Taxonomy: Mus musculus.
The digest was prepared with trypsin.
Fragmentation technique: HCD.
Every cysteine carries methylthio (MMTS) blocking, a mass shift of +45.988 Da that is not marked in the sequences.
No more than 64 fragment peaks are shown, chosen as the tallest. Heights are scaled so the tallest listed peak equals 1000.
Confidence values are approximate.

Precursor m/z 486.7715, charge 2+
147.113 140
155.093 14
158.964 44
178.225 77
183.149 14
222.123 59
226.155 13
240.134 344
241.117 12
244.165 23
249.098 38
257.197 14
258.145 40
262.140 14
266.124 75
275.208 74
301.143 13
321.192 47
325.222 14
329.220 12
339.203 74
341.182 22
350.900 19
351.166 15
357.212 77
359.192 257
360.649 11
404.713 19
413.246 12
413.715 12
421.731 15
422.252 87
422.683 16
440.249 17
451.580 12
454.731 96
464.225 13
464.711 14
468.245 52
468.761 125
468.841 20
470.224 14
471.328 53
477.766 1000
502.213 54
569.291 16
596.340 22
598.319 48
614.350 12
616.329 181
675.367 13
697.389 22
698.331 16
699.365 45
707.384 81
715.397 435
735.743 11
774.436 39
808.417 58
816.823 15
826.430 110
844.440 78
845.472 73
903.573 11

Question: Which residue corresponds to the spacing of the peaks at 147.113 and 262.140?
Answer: The difference is 115.027, which corresponds to aspartate (D), residue mass 115.027.

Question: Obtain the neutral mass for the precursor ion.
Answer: The neutral mass is 971.528 Da, from (m/z − 1.00728) × 2.

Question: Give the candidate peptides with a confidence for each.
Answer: EKVEKPDK
Reliability: 99%
Runners-up: none found

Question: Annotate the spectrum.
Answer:
y_1 147.113
y_2 262.140
y_3 359.192
y_5 616.329
y_6 715.397
y_7²⁺ 422.252
b_2 258.145
b_3 357.212
b_5 614.350
b_7 826.430
b_7²⁺ 413.715
y_3-H2O 341.182
y_5-H2O 598.319
y_6-H2O 697.389
y_7-H2O²⁺ 413.246
b_2-H2O 240.134
b_2-NH3 241.117
b_3-H2O 339.203
b_4-H2O 468.245
b_5-H2O 596.340
b_7-H2O 808.417
b_7-H2O²⁺ 404.713
a_3 329.220
precursor-H2O²⁺ 477.766
int(KP) 226.155
int(EKPD) 470.224
Apparently also in the isolation window: KAVVDADKK [z=2] - y_2 275.208, y_6 675.367, b_7 699.365, y_7 774.436, y_8 845.472